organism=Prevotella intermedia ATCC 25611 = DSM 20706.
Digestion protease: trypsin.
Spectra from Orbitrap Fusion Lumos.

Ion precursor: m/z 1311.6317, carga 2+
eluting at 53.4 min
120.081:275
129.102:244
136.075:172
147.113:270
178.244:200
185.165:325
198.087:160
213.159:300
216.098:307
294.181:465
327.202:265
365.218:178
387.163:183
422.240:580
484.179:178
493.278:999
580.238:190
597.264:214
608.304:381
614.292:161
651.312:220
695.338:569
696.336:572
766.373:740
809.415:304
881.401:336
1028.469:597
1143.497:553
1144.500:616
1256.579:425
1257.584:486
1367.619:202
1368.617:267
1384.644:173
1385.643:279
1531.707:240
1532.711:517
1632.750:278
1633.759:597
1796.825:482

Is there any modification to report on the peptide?
The answer is no.

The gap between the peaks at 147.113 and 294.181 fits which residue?
The residue matching the gap of 147.068 is phenylalanine (F), residue mass 147.068.

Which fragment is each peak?
147.113: y1
294.181: y2
365.218: y3
422.240: y4
493.278: y5
608.304: y6
695.338: y7
766.373: y8
881.401: y9
1028.469: y10
1143.497: y11
1256.579: y12
1384.644: y13
1531.707: y14
1632.750: y15
213.159: b2
327.202: b3
129.102: y1-18
1367.619: y13-17
696.336: b7-18
809.415: b8-18
185.165: a2
198.087: internal NT-18
216.098: internal NT
120.081: Imm-F
136.075: Imm-Y
1144.500: y11 13C
1257.584: y12 13C
1368.617: y13-17 13C
1385.643: y13 13C

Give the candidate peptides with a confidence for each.
LVNTDGNLYTFQLDFDASDAGAFK [probable]